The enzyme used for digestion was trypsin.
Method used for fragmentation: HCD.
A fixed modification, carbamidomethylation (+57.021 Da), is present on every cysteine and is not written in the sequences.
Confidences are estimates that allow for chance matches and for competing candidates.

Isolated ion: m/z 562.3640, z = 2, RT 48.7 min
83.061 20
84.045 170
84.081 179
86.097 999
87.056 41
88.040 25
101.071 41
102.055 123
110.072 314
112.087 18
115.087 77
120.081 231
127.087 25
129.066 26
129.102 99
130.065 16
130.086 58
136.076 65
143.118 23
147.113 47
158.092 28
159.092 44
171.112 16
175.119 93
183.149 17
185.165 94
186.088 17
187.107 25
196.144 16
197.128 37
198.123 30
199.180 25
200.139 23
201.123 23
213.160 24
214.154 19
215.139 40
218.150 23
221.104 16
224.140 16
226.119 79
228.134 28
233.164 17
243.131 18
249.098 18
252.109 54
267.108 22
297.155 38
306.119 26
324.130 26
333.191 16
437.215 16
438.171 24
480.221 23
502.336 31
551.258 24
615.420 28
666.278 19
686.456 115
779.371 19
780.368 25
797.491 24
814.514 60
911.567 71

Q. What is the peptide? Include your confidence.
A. VLPQALTLIR
Match probability: 0.99

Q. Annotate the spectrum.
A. imm(Q-NH3) at 84.045, imm(L/I) at 86.097, imm(Q) at 101.071, imm(R-NH3) at 112.087, y1-NH3+ at 158.092, y1+ at 175.119, a2+ at 185.165, b2+ at 213.160, internal PQA at 297.155, y4+ at 502.336, y5+ at 615.420, y6+ at 686.456, y7-NH3+ at 797.491, y7+ at 814.514, y8+ at 911.567